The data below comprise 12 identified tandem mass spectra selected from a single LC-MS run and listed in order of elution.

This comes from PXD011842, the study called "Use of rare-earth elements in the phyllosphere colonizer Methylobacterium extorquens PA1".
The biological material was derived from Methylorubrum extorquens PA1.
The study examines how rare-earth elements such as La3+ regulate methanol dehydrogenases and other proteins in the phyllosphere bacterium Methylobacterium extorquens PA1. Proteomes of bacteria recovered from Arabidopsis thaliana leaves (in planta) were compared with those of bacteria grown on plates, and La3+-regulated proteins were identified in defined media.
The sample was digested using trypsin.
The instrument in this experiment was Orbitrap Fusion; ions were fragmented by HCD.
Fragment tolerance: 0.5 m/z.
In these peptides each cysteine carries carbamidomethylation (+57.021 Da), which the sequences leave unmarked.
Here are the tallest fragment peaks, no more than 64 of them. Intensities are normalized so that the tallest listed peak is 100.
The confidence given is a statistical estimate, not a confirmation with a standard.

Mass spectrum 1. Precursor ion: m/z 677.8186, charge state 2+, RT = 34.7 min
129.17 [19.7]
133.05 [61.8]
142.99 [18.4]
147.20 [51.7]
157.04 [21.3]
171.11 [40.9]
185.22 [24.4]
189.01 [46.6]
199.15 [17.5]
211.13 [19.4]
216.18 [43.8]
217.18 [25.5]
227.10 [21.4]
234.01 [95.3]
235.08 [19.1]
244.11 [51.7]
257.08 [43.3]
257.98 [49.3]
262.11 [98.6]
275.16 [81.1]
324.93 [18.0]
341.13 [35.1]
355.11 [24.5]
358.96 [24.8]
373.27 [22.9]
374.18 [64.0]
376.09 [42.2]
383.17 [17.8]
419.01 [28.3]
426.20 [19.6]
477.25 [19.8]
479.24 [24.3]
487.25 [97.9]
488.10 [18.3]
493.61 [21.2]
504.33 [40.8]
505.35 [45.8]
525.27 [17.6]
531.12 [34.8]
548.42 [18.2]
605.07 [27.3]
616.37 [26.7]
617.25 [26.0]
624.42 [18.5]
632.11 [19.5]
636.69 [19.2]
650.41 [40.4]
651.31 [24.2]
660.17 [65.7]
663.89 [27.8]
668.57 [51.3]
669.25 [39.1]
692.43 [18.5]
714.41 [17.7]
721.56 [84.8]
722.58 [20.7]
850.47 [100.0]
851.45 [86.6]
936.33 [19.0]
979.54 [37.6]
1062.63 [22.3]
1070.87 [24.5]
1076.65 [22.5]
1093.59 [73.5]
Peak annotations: y1 +K = 147.20; y2 +Q = 275.16; y3 +V = 374.18; y4 +L = 487.25; y5 +Y = 650.41; y6 +A = 721.56; y7 +E = 850.47; y8 +E = 979.54; y9 +N = 1093.59; b2 +CT = 262.11; b3 +N = 376.09; b4 +E = 505.35; y1-H2O = 129.17; y2-H2O = 257.08; y9-NH3 = 1076.65; b2-H2O = 244.11; b3-NH3 = 358.96; b5-H2O = 616.37; b9-H2O = 1062.63; a1 = 133.05; a2 = 234.01; a4 = 477.25; precursor-H2O²⁺ = 668.57; y6 M+1 = 722.58
Top candidate: CTNEEAYLVQK [0.99]
Mods: only the fixed ones
Share of listed intensity explained: 53%
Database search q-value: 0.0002

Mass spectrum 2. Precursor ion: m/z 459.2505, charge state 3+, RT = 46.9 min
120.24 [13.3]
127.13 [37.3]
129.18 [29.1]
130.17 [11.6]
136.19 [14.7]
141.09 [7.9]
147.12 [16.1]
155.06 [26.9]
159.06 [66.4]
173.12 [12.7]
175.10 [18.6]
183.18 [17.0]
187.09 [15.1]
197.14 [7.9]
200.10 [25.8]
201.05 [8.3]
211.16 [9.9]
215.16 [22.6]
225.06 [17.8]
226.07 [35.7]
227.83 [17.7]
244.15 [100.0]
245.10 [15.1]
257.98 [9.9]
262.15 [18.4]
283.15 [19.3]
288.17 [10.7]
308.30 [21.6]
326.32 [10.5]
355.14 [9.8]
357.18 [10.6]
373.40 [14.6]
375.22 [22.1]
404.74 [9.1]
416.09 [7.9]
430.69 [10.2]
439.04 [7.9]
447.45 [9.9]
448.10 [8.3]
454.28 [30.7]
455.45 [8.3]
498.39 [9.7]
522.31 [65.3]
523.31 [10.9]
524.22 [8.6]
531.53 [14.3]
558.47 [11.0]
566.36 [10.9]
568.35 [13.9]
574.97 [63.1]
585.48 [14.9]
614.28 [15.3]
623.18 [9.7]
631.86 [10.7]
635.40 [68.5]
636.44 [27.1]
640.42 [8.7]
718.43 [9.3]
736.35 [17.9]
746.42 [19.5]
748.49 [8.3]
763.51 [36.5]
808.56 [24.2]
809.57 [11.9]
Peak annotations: y1 +K = 147.12; y2 +P = 244.15; y3 +I = 357.18; y4 +P = 454.28; y4²⁺ = 227.83; y5 +W = 640.42; y7 +PA = 808.56; y7²⁺ = 404.74; y11²⁺ = 631.86; b5 = 568.35; b7 +PA = 736.35; y2-H2O = 226.07; a2 = 215.16; a4 = 439.04; imm. W = 159.06; y7 M+1 = 809.57
Top candidate: LESHTPAWPIPK [0.99]
Mods: none
Share of listed intensity explained: 32%
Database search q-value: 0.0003

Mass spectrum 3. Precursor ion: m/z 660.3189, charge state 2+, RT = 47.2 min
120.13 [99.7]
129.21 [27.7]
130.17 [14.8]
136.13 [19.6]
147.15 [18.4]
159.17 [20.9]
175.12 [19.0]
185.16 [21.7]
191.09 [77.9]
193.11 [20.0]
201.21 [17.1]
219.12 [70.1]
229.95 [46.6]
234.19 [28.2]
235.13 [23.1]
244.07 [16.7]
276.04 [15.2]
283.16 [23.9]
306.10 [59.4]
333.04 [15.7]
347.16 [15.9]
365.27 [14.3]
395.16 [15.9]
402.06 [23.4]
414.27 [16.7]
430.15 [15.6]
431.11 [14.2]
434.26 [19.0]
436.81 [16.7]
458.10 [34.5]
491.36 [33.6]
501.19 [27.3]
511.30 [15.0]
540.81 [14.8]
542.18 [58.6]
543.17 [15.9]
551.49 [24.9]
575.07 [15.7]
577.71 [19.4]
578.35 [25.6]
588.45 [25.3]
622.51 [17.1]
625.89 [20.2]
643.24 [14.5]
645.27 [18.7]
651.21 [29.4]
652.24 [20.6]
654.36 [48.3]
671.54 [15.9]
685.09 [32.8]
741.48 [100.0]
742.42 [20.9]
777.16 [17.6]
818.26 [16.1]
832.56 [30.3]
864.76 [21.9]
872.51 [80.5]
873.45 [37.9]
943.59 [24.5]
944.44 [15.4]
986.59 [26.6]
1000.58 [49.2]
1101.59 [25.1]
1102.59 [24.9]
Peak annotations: y1 +K = 147.15; y2 +S = 234.19; y3 +I = 347.16; y4 +S = 434.26; y5 +G = 491.36; y6 +Y = 654.36; y7 +S = 741.48; y8 +M = 872.51; y8²⁺ = 436.81; y9 +A = 943.59; y10 +G = 1000.58; y11 +T = 1101.59; y11²⁺ = 551.49; b2 +FA = 219.12; y1-H2O = 129.21; b2-H2O = 201.21; a2 = 191.09; imm. Y = 136.13; y7 M+1 = 742.42; y8 M+1 = 873.45; y9 M+1 = 944.44
Top candidate: FATGAMSYGSISK [0.99]
Mods: none
Share of listed intensity explained: 42%
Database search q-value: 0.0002

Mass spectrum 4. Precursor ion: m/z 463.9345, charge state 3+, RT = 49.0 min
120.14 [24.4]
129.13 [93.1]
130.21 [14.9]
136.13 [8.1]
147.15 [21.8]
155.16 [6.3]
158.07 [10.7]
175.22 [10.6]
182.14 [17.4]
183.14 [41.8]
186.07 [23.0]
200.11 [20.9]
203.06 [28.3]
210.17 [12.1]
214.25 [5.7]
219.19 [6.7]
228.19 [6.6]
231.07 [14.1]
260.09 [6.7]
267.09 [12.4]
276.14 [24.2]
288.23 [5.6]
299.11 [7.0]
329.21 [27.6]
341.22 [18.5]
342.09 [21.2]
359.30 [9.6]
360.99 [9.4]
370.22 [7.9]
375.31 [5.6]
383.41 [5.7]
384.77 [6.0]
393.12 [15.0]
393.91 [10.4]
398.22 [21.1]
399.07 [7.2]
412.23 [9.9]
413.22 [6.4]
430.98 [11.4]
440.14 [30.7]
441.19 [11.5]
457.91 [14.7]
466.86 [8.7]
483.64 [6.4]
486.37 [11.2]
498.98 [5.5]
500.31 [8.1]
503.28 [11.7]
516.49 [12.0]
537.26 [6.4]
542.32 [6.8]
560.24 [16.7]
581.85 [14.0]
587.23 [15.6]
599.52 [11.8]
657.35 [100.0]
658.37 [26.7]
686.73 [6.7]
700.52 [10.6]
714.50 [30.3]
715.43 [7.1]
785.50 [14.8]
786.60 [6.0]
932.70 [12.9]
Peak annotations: y1 +K = 147.15; y2 +L = 260.09; y3 +V = 359.30; y5 +SN = 560.24; y6 +P = 657.35; y6²⁺ = 329.21; y7 +K = 785.50; y7²⁺ = 393.12; y8 +F = 932.70; y8²⁺ = 466.86; y10²⁺ +MV = 581.85; b2 +QV = 228.19; y1-H2O = 129.13; y5-H2O = 542.32; b2-H2O = 210.17; b4-H2O = 440.14; b5-H2O = 587.23; a2 = 200.11; y3-H2O or b3-H2O = 341.22; b3-NH3 or y3-NH3 = 342.09; y9²⁺ or b9²⁺ = 516.49; imm. F = 120.14; y6 M+1 = 658.37; y7 M+1 = 786.60
Top candidate: QVMVFKPSNVLK [0.99]
Mods: none
Share of listed intensity explained: 53%
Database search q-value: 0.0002
Source protein: Integration host factor subunit alpha (ihfA, A9W4E5)

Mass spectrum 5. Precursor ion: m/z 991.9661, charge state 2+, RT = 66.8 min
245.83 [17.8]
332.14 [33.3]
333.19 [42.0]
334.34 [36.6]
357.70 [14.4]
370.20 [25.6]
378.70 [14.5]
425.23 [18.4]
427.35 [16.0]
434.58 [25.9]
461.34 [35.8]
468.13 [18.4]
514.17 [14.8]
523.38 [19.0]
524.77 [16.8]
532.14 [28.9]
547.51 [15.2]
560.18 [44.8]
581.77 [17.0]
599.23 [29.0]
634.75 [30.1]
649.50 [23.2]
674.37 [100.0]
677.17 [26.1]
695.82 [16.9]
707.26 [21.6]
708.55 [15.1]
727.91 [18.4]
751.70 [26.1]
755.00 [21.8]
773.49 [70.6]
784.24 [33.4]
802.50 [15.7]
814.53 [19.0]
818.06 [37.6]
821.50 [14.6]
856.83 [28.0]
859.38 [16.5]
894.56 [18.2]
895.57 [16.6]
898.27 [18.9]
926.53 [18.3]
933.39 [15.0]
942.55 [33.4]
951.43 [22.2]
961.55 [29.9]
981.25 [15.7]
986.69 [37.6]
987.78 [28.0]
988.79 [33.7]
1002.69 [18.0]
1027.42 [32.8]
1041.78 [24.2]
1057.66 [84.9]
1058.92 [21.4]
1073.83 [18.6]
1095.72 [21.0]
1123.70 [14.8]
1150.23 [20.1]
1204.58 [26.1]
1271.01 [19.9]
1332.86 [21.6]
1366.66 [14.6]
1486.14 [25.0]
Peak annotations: y3 +GTR = 333.19; y4 +Q = 461.34; y5 +V = 560.18; y6 +N = 674.37; y7 +V = 773.49; y9 +NV = 986.69; y10 +A = 1057.66; y11 +F = 1204.58; y12 +Q = 1332.86; b3 +EDS = 332.14; b8 = 926.53; b5-H2O = 532.14; a8 = 898.27; y9 M+1 = 987.78
Top candidate: EDSMSTQFANVVNVQGTR [0.99]
Mods: none
Share of listed intensity explained: 35%
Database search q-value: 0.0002
Source protein: DUF3467 domain-containing protein (BK022_03055, A0A1S1P4G4)

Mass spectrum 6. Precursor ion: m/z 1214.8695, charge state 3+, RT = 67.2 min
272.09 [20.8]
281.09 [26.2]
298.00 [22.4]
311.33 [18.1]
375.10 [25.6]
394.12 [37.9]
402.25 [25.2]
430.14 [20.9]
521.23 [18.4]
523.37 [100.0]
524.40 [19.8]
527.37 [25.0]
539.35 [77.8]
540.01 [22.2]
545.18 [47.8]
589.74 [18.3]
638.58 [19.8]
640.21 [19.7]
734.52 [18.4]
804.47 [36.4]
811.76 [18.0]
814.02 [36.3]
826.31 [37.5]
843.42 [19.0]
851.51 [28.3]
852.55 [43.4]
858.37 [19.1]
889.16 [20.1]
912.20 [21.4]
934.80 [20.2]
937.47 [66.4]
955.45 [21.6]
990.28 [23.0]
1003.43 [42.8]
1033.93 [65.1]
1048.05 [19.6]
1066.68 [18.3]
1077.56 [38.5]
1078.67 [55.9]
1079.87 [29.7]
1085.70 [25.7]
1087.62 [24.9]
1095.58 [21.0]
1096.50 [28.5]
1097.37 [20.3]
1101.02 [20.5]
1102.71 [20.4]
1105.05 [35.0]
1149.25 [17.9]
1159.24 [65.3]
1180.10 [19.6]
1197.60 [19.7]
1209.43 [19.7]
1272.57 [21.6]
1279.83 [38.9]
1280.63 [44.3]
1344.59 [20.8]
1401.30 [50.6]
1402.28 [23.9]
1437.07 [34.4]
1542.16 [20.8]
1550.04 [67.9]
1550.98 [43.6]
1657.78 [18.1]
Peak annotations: y4 = 523.37; y8 = 851.51; y10 +PE = 1077.56; y10²⁺ = 539.35; y25²⁺ = 1344.59; y26²⁺ +I = 1401.30; y26³⁺ = 934.80; y27²⁺ +A = 1437.07; y29²⁺ +PE = 1550.04; y29³⁺ = 1033.93; b3 +GLT = 272.09; b10 = 955.45; b4-H2O = 311.33; b6-H2O = 527.37; b11-H2O = 1066.68; y12 or y24²⁺ = 1279.83; y4 M+1 = 524.40
Top candidate: GLTGTDPEAIEGDSTFEGDVENETTPEGGVDPNHR [0.90]
Mods: none
Share of listed intensity explained: 34%
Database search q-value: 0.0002
Source protein: Uncharacterized protein (BK022_08945, A0A1S1PAE2)

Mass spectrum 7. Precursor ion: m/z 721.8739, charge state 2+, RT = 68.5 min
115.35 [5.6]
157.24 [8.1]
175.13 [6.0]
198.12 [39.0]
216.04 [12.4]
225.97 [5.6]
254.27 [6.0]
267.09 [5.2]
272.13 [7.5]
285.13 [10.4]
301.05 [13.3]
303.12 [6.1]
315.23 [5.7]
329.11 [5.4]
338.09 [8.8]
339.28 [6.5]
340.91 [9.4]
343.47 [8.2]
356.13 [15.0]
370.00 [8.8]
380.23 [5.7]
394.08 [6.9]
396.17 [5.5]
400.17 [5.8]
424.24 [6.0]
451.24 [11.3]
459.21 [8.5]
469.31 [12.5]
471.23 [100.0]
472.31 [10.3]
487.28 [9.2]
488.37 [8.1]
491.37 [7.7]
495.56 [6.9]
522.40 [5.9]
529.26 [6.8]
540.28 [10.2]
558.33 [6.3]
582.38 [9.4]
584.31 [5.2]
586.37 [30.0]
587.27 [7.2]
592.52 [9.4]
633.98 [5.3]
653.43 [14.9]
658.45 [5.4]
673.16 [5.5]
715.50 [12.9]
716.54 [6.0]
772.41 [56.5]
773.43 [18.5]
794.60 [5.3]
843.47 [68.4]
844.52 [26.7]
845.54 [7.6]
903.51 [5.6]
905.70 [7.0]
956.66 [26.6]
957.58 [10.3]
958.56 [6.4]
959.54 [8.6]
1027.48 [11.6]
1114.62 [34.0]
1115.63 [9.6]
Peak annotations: y1 +R = 175.13; y3 +GA = 303.12; y5 +PA = 471.23; y6 +D = 586.37; y7 +W = 772.41; y8 +A = 843.47; y9 +L = 956.66; y10 +A = 1027.48; y11 +S = 1114.62; b3 +GSA = 216.04; b4 +I = 329.11; b6 +SA = 487.28; y1-H2O = 157.24; y3-H2O = 285.13; y4-H2O = 356.13; b3-H2O = 198.12; b6-H2O = 469.31; b7-H2O = 582.38; b8-H2O = 653.43; a6 = 459.21; y5 M+1 = 472.31; y6 M+1 = 587.27; y7 M+1 = 773.43; y8 M+1 = 844.52; y9 M+1 = 957.58; y11 M+1 = 1115.63
Top candidate: GSAISALAWDPAGAR [0.99]
Mods: none
Share of listed intensity explained: 67%
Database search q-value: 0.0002

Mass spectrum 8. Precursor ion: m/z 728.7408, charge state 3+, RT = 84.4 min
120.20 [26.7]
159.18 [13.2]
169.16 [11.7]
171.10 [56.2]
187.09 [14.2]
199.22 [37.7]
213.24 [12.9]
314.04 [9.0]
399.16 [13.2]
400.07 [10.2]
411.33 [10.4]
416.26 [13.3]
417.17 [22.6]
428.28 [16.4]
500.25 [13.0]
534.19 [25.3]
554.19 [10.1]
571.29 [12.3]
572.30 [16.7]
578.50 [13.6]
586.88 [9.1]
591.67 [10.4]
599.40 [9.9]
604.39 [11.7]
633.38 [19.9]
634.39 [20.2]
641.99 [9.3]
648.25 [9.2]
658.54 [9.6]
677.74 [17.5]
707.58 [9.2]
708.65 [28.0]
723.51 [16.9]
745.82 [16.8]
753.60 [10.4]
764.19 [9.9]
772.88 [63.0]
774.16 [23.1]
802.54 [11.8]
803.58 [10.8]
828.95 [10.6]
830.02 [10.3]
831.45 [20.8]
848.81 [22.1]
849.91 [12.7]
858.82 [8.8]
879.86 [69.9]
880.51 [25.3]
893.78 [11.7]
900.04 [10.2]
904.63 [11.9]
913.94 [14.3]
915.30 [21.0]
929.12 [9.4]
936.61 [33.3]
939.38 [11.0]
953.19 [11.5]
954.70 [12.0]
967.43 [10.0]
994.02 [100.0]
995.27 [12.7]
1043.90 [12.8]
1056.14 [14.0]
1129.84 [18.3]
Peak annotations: y12²⁺ = 708.65; y13²⁺ +Q = 772.88; y14²⁺ +L = 828.95; y15²⁺ +T = 879.86; y15³⁺ = 586.88; y17²⁺ +DL = 994.02; b2 +VV = 199.22; b3 +D = 314.04; b9 = 954.70; b12²⁺ +ALE = 634.39; b16²⁺ = 913.94; b16-H2O²⁺ = 904.63; a2 = 171.10
Top candidate: VVDLTLQGQALERELCLVK [0.90]
Mods: only the fixed ones
Share of listed intensity explained: 37%
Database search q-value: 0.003
Source protein: Acetolactate synthase small subunit (ilvN, A0A1S1P219)

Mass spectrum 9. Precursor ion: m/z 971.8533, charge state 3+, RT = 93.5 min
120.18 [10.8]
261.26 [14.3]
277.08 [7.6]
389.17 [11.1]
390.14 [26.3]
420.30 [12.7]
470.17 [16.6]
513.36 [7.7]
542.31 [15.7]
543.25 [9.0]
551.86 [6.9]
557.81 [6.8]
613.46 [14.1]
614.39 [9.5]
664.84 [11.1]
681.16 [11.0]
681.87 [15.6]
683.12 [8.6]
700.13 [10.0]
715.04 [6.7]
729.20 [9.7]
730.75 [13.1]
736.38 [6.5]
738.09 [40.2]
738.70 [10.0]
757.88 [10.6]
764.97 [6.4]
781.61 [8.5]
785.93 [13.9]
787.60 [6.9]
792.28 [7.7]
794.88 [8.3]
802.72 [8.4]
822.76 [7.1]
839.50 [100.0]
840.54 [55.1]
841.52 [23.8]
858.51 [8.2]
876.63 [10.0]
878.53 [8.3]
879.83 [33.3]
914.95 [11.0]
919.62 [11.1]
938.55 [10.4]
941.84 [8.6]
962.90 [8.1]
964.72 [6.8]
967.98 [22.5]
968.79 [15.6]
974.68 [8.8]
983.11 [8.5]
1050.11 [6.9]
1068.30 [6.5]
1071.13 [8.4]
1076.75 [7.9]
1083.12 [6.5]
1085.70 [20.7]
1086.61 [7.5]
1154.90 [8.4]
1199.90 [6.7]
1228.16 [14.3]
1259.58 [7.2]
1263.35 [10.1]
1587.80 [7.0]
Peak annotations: y6 = 542.31; y7 +A = 613.46; y9 +PE = 839.50; y9²⁺ = 420.30; y10 +V = 938.55; y11 +F = 1085.70; b2 +LF = 261.26; b3 +E = 390.14; b12²⁺ = 681.16; b13²⁺ +N = 738.09; b14 +I = 1587.80; b14²⁺ = 794.88; b16²⁺ +VA = 879.83; b17²⁺ +A = 914.95; y18-H2O²⁺ = 876.63; imm. F = 120.18; y9 M+1 = 840.54
Top candidate: LFEIPSRTEATDNIVAAFVPEAPVAAGK [0.90]
Mods: none
Share of listed intensity explained: 47%
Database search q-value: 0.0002

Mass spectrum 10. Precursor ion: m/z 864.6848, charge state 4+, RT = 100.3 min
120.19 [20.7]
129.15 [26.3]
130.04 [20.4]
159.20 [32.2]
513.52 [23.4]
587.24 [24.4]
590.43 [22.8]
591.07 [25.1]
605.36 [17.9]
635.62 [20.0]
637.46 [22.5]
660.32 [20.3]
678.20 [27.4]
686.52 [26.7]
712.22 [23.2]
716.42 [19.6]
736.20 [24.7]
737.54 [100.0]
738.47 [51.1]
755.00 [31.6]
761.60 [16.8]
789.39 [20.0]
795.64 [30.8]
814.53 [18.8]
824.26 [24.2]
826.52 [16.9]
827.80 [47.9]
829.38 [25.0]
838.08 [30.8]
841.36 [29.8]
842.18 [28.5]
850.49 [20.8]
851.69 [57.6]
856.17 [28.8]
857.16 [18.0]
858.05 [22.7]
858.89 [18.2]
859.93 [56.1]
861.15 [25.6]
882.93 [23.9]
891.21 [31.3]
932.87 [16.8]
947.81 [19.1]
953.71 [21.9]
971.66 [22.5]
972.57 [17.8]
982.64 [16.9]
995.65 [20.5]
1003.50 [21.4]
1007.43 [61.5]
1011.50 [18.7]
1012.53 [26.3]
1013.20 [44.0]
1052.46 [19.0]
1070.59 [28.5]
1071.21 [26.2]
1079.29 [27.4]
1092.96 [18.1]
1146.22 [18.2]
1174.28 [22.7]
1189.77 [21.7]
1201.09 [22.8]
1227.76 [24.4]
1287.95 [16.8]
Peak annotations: y5 = 590.43; y6 +F = 737.54; y7 +L = 850.49; y15²⁺ = 827.80; y16²⁺ +Q = 891.21; y18²⁺ +EI = 1012.53; b14²⁺ = 838.08; b20²⁺ = 1189.77; y1-H2O = 129.15; imm. F = 120.19; imm. W = 159.20; y6 M+1 = 738.47
Top candidate: LFKIEDLQGSWDEIQKANFDNGGLFDQLSK [0.90]
Mods: none
Share of listed intensity explained: 25%
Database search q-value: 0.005

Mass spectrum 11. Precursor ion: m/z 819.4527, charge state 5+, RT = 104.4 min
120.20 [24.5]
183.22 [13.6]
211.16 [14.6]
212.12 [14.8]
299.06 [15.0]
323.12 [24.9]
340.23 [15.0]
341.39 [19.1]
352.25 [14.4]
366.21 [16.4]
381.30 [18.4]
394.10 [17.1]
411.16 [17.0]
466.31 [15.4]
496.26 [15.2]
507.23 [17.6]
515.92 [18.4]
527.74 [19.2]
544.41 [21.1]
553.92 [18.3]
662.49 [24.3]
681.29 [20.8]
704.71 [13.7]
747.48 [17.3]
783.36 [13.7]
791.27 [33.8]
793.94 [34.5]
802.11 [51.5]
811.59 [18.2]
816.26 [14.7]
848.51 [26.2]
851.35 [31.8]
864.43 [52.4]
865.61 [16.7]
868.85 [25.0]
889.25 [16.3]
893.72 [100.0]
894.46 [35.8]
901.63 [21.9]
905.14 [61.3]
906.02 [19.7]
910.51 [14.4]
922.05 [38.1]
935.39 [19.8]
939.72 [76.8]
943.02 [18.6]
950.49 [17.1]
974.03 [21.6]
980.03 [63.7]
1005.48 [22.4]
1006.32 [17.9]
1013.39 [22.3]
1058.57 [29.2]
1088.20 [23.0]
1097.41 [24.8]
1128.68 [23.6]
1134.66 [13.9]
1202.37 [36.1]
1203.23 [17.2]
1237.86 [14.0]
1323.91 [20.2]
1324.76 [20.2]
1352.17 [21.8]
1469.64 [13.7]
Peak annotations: y5 = 544.41; y6 +H = 681.29; y6²⁺ = 341.39; y12 = 1323.91; y12²⁺ = 662.49; y14²⁺ +KE = 791.27; y15²⁺ +D = 848.51; y16²⁺ +L = 905.14; y20²⁺ = 1097.41; y22²⁺ +PL = 1202.37; y22³⁺ = 802.11; y23²⁺ +A = 1237.86; y25²⁺ +LD = 1352.17; y25³⁺ = 901.63; y27³⁺ +SF = 980.03; b4 = 340.23; b5 +A = 411.16; b11 = 1058.57; b18²⁺ = 894.46; y20-H2O²⁺ = 1088.20; b4-NH3 = 323.12; b5-NH3 = 394.10; b6-NH3 = 507.23; a6 = 496.26; imm. F = 120.20; y12 M+1 = 1324.76
Top candidate: AGPNAIVALNHVSFLDAPLALSLLDKEPVFAIDHGIAQR [0.90]
Mods: none
Share of listed intensity explained: 44%
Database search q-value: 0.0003

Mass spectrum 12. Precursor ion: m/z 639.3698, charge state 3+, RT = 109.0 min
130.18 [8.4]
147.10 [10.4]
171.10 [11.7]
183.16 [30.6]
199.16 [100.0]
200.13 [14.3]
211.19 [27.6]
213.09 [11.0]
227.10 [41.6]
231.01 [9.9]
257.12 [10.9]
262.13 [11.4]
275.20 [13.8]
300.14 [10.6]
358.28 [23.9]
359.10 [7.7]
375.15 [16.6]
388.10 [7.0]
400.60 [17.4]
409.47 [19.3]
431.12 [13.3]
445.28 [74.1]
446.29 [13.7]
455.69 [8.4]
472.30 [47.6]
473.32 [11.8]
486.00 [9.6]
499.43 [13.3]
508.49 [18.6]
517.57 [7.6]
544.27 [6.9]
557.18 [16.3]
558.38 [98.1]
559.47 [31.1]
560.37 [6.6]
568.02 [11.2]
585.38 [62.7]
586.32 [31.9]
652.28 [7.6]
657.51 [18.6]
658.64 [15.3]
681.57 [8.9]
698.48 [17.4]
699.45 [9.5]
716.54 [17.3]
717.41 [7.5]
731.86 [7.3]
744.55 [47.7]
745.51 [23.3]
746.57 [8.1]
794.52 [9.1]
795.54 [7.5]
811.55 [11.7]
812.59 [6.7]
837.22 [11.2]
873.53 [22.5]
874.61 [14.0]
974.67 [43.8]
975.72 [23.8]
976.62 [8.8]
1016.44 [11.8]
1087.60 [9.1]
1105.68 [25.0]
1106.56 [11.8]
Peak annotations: y1 +K = 147.10; y2 +Q = 275.20; y4 +GL = 445.28; y5 +L = 558.38; y6 +V = 657.51; y7 +S = 744.55; y8 +E = 873.53; y9 +T = 974.67; y10 +M = 1105.68; b2 +IL = 227.10; b6 = 698.48; b7 +I = 811.55; y1-NH3 = 130.18; y10-H2O = 1087.60; y10-H2O²⁺ = 544.27; b7-NH3 = 794.52; a2 = 199.16; y4 M+1 = 446.29; y5 M+1 = 559.47; b6 M+1 = 699.45; y7 M+1 = 745.51; y8 M+1 = 874.61; y9 M+1 = 975.72; y10 M+1 = 1106.56
Top candidate: ILPIFNIMTESVLGLQK [0.99]
Mods: none
Share of listed intensity explained: 53%
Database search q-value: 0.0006